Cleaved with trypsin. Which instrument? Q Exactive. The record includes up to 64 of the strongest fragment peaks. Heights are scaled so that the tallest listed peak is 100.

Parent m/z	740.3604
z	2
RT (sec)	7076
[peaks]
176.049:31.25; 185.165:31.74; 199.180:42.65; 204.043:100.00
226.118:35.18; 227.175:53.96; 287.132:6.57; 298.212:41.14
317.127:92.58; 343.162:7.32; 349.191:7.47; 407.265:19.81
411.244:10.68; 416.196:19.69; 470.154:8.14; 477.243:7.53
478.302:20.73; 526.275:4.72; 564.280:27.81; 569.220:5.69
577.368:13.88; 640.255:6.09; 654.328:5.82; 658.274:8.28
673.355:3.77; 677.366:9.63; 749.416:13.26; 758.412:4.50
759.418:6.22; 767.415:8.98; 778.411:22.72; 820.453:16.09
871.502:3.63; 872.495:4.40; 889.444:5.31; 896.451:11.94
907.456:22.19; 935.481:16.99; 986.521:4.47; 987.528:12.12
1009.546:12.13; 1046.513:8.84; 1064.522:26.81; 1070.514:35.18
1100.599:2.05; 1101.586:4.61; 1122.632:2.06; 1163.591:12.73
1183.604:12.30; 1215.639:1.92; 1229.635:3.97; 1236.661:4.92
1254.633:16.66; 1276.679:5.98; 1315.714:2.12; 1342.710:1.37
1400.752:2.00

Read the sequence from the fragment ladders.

From precursor m/z 740.3604 and charge 2+, the neutral mass comes to 1478.706 Da.

Reading the y ions from the C-terminus, with water plus a proton (19.018) as the start:
y? 407.265: +388.247 = an unread stretch
y? 478.302: +71.037 = A
y? 577.368: +99.066 = V
y? 749.416: +172.048 = a gap that could be D + G
y? 820.453: +71.037 = A
y? 935.481: +115.028 = D
y? 1064.522: +129.041 = E
y? 1163.591: +99.069 = V
y? 1276.679: +113.088 = L/I
Remainder from the last y ion to MH+: 203.03 = C(+57.02) with the terminal +43.01

b ladder, read from the N-terminal end, beginning with a proton (1.007):
b1 204.043: +203.036 = C(+57.02) with the terminal +43.01
b2 317.127: +113.084 = L/I
b3 416.196: +99.069 = V

Combined: (carb)-C(cam)LVEDA<172.048>VA<388.247>. These steps give only the mass of each gap. L stands for leucine or isoleucine, which have the same mass.

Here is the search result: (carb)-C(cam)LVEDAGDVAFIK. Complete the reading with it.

172.048 = GD (calculated 172.048)
388.247 = FIK (calculated 388.247)
Its calculated mass is 1478.708 Da, and the precursor gives 1478.706.

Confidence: fairly confident
Identified fragments: y3 +FIK = 407.265, y4 +A = 478.302, y5 +V = 577.368, y7 +GD = 749.416, y8 +A = 820.453, y9 +D = 935.481, y10 +E = 1064.522, y11 +V = 1163.591, y12 +L = 1276.679, b1 +(carb)-C(cam) = 204.043, b2 +L = 317.127, b3 +V = 416.196, y10-H2O = 1046.513, a1 = 176.049, int. AGDV = 343.162